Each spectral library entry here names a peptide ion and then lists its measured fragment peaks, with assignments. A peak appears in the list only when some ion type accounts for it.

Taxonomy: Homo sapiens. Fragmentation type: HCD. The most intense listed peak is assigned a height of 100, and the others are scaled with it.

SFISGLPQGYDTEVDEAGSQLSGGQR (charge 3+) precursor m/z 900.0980
102.0555	5	immonium E
120.0818	17	immonium F
136.0765	15	immonium Y
175.1197	9	y1
201.1251	8	internal-IS
207.1142	9	a2
216.1003	5	internal-SQ
226.1201	17	internal-PQ
235.1092	22	b2
245.0788	9	internal-DE
283.1401	7	internal-PQG
303.1773	9	y2
346.1240	4	internal-DTE
360.1993	5	y3
417.2218	43	y4
474.2371	24	b5-H2O
492.2468	19	b5
504.2541	57	y5
561.2321	19	internal-PQGYD
577.3378	19	a6
587.3184	19	b6-H2O
605.3304	31	b6
617.3400	40	y6
745.3948	19	y7
832.4304	29	y8
889.4517	100	y9
960.4818	36	y10
1038.4703	7	y20-H2O++
1047.4747	37	y20++
1089.5308	8	y11
1204.5677	30	y12
Estimated confidence: 0.99

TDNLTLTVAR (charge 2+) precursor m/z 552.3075
175.1197	8	y1
187.1447	1	internal-LT-CO
189.0877	12	a2
200.1402	10	internal-NL-CO
215.1400	2	internal-LT
217.0828	24	b2
228.1350	4	internal-NL
229.1306	3	y2-NH3
230.0782	5	internal-DN
246.1572	6	y2
298.1775	1	internal-TLT-H2O
303.1308	3	a3
311.1713	2	internal-NLT-H2O
313.1157	5	b3-H2O
316.1882	1	internal-TLT
328.1974	1	y3-NH3
329.1817	2	internal-NLT
331.1261	29	b3
343.1622	2	internal-DNL
345.2258	7	y3
416.2151	6	a4
426.2016	2	b4-H2O
427.1841	3	b4-NH3
429.2429	1	y4-NH3
435.2653	3	y8-H2O++
444.2109	5	b4
446.2739	29	y4
527.2484	3	b5-H2O
528.2326	3	b5-NH3
541.3480	2	y5-H2O
543.3004	2	prec-H2O++
545.2597	3	b5
559.3584	47	y5
642.3967	3	y6-H2O
660.4064	100	y6
755.4807	3	y7-H2O
773.4909	25	y7
869.5261	2	y8-H2O
870.5091	6	y8-NH3
887.5339	30	y8
985.5372	3	y9-NH3
1002.5643	5	y9
Estimated confidence: 0.99

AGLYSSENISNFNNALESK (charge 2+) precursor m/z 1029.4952
129.1030	10	y1-H2O
130.0871	5	y1-NH3
136.0764	32	immonium Y
147.1136	10	y1
216.1355	4	y2-H2O
234.1461	31	y2
242.1510	38	b3
251.1047	5	internal-YS
345.1790	19	y3-H2O
363.1898	21	y3
377.2206	16	a4
405.2159	8	b4
418.1585	5	internal-SSEN
464.2523	6	a5
474.2358	5	b5-H2O
476.2750	22	y4
492.2484	7	b5
547.3118	14	y5
561.2652	5	b6-H2O
661.3511	16	y6
690.3157	8	b7-H2O
708.3261	5	b7
758.3719	5	y7-NH3
775.3994	26	y7
805.3431	7	b8-NH3
822.3661	11	b8
900.4138	4	y16-NH3++
918.4280	7	b9-NH3
922.4684	21	y8
935.4509	18	b9
1020.4958	5	prec-H2O++
1036.5105	24	y9
1105.5348	5	y10-H2O
1106.5211	13	y10-NH3
1123.5432	100	y10
1236.6328	20	y11
1350.6735	27	y12
1462.6946	4	y13-NH3
1479.7131	11	y13
1480.7211	11	y13 iso1
1549.7161	6	y14-NH3
1566.7485	20	y14
1653.7820	23	y15
Estimated confidence: 0.99

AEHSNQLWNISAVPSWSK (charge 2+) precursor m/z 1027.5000
110.0723	8	immonium H
129.1028	15	y1-H2O
147.1140	4	y1
159.0924	13	immonium W
185.0929	5	internal-PS
228.1345	3	internal-NI
234.1456	4	y2
420.2240	10	y3
458.2039	3	internal-PSWS
507.2612	4	y4
586.3021	4	y5-H2O
604.3122	100	y5
629.3157	3	y11-NH3++
703.3820	16	y6
774.4161	8	y7
861.4478	26	y8
974.5384	11	y9
1018.4916	11	prec-H2O++
1088.5745	12	y10
1274.6641	11	y11
1333.6105	9	b12-H2O
Estimated confidence: 0.90